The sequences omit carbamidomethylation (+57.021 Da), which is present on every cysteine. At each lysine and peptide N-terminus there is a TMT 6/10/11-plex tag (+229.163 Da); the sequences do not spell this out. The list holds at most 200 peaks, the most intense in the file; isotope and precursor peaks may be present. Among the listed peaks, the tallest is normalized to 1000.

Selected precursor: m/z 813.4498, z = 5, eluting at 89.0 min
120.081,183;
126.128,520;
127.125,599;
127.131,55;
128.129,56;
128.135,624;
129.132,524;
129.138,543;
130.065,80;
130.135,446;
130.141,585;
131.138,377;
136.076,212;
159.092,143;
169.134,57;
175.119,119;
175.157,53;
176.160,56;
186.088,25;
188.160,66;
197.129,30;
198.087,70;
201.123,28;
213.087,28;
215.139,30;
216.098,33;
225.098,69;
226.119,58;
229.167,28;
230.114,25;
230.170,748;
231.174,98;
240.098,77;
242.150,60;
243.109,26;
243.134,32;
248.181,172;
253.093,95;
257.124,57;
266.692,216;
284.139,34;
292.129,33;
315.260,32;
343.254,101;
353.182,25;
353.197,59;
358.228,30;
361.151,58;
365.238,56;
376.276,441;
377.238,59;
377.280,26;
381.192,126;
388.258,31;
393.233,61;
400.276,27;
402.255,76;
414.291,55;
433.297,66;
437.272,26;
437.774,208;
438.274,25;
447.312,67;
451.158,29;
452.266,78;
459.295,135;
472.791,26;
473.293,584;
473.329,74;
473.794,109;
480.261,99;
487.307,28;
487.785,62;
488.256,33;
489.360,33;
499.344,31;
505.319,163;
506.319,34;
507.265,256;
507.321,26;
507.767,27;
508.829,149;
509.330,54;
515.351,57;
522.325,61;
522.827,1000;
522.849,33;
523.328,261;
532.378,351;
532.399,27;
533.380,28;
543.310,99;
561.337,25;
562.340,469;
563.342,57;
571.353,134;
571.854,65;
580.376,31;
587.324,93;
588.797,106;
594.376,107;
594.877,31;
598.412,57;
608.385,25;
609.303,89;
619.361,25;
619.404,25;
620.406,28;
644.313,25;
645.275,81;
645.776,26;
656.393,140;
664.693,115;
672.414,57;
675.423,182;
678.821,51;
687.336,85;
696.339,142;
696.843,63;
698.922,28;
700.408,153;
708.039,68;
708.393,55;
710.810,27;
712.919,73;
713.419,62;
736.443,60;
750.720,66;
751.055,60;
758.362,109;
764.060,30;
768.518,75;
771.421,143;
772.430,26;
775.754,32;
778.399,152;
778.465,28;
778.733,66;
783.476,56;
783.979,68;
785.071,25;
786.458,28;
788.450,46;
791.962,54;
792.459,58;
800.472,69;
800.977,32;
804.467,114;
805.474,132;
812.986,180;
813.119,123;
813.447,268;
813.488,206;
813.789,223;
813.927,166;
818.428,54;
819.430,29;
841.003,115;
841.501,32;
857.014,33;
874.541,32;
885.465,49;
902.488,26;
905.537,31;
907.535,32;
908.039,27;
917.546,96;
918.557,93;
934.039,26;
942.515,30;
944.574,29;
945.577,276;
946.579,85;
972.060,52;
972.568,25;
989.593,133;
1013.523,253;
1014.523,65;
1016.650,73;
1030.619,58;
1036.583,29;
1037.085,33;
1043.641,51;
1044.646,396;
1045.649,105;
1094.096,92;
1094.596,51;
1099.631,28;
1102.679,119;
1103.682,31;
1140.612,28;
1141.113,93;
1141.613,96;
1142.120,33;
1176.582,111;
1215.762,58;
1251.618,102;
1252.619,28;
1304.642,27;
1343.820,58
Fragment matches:
126.13	reporter
127.13	reporter
127.13	reporter
128.13	reporter
128.14	reporter
129.13	reporter
129.14	reporter
130.14	reporter
130.14	reporter
131.14	reporter
159.09	imm(W)
169.13	VP-CO internal
175.12	y1+
197.13	VP internal
201.12	LS internal
215.14	TI internal
225.10	SH internal
230.17	cleaved tag
231.17	cleaved tag isotope
242.15	IQ internal
253.09	HD internal
257.12	QQ internal
266.69	y2++
284.14	PW internal
381.19	PPW internal
402.26	b3++
437.77	b4++
438.27	b4++ isotope
473.29	b5++
473.79	b5++ isotope
480.26	VPPW internal
515.35	y2-NH3+
522.83	b6++
523.33	b6++ isotope
532.38	y2+
533.38	y2+ isotope
571.35	b7++
571.85	b7++ isotope
608.39	y9++
609.30	PPWVE internal
664.69	b14+++
672.41	y10++
696.34	PPWVES internal
712.92	b9++
713.42	b9++ isotope
736.44	y11++
750.72	b16+++
751.06	b16+++ isotope
788.45	y5-NH3+
791.96	y12-NH3++
792.46	y12-NH3++ isotope
800.47	y12++
800.98	y12++ isotope
805.47	y5+
813.45	prec^5
857.01	y13++
874.54	b4+
907.54	y14++
908.04	y14++ isotope
945.58	b5+
946.58	b5+ isotope
972.06	y15++
972.57	y15++ isotope
989.59	y7+
1016.65	a6+
1036.58	y16++
1037.09	y16++ isotope
1044.65	b6+
1045.65	b6+ isotope
1094.10	y17++
1094.60	y17++ isotope
1102.68	y8+
1103.68	y8+ isotope
1215.76	y9+
1343.82	y10+
Rank 1: KSEAAVPPWVESHDEETIQQQILALSADKR
Assignment confidence: 99%
Molecular formula: C171[13C]12H295N44[15N]3O56
Calculated mass: 4062.1994 Da
Intensity explained: 57%
Bond coverage: 20 of 29
From protein: Synapse-associated protein 1 (Syap1, Q9D5V6)
Residues: 133-162
Precursor neutral mass: 4062.213 Da

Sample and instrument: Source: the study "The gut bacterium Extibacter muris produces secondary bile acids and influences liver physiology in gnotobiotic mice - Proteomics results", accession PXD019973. The biological source of the sample is Mus musculus. Conditions of this sample: material: liver. Enzyme used for proteolysis: trypsin. For these measurements the instrument was Q Exactive HF.